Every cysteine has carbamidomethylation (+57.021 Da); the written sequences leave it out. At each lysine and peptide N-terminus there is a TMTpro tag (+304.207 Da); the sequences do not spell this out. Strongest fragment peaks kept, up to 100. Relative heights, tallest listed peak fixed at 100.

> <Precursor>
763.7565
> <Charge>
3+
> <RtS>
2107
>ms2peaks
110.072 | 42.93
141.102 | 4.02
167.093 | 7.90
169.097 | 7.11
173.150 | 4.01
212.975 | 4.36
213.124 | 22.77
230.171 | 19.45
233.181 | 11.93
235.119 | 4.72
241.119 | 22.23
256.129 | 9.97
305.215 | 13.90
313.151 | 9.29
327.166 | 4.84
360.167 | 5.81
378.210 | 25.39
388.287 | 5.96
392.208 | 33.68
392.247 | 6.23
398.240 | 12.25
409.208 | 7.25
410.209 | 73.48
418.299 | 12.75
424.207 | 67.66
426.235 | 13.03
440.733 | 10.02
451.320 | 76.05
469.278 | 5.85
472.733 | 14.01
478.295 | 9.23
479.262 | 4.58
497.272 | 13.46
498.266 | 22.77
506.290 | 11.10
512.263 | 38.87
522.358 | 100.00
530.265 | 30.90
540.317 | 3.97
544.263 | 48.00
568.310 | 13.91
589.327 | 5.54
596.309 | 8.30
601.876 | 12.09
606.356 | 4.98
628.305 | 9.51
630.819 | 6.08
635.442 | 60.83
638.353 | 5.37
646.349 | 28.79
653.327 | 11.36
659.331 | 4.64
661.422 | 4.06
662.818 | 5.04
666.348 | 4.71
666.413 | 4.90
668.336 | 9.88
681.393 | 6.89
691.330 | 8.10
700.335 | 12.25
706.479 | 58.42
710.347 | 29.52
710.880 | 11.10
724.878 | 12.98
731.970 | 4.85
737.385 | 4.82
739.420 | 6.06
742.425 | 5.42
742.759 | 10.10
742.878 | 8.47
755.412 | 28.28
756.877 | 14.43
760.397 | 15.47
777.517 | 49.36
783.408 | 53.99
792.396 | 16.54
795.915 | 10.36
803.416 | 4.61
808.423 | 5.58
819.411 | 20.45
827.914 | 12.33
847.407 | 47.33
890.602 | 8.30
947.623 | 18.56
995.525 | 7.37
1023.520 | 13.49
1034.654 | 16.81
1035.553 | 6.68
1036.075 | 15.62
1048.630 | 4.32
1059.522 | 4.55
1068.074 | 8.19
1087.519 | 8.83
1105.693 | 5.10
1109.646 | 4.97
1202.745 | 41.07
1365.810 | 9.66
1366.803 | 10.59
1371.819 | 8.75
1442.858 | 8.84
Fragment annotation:
| m/z | ion |
|---|---|
| 110.072 | imm(H) |
| 141.102 | internal PA-CO |
| 169.097 | internal PA |
| 213.124 | internal PE[Methyl]-CO |
| 235.119 | internal HP |
| 241.119 | internal PE[Methyl] |
| 256.129 | internal PAS |
| 305.215 | cleaved tag |
| 313.151 | internal PASG |
| 392.247 | b1 |
| 409.208 | internal PE[Methyl]PA |
| 424.207 | b5++ |
| 426.235 | internal PASGL |
| 451.320 | y1 |
| 472.733 | b6++ |
| 478.295 | a2 |
| 497.272 | internal PASGLA |
| 506.290 | b2 |
| 522.358 | y2 |
| 544.263 | b7++ |
| 589.327 | b3-CH4SO |
| 601.876 | y10++ |
| 628.305 | b9++ |
| 635.442 | y3 |
| 646.349 | b4-CH4SO |
| 653.327 | b3 |
| 662.818 | b10-H2O++ |
| 691.330 | b11-H2O++ |
| 700.335 | b11++ |
| 706.479 | y4 |
| 710.347 | b4 |
| 742.425 | prec-CH4SO+++ |
| 742.759 | prec-CH4SO+++ iso1 |
| 756.877 | b12++ |
| 777.517 | y5 |
| 783.408 | b5-CH4SO |
| 792.396 | b13++ |
| 819.411 | a5 |
| 827.914 | b14++ |
| 847.407 | b5 |
| 890.602 | y6 |
| 947.623 | y7 |
| 1023.520 | b7-CH4SO |
| 1034.654 | y8 |
| 1059.522 | a7 |
| 1087.519 | b7 |
| 1105.693 | y9 |
| 1202.745 | y10 |
| 1442.858 | y12 |
Top hit: SNM[Oxidation]GHPE[Methyl]PASGLAALAK
Confidence in the match: 0.90
Calculated mass: 2288.2444 Da; Precursor error: +1.4 ppm; Explained intensity: 65%; Bond coverage: 16 of 16; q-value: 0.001; Source protein: Fatty acid synthase (FASN, P49327); Species: Homo sapiens; Precursor neutral mass: 2288.248 Da; Stretches of unproven order: none

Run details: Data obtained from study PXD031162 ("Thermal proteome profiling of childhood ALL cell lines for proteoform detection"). Derived from Homo sapiens. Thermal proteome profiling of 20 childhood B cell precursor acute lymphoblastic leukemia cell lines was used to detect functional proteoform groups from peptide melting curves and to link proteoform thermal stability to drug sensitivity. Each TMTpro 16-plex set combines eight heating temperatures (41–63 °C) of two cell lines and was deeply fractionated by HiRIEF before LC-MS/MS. The sample: material: cells; health: childhood B cell precursor acute lymphoblastic leukemia; extract: soluble protein after heat treatment; fraction: 57. The digest was prepared with trypsin. Instrument: Q Exactive HF, HCD.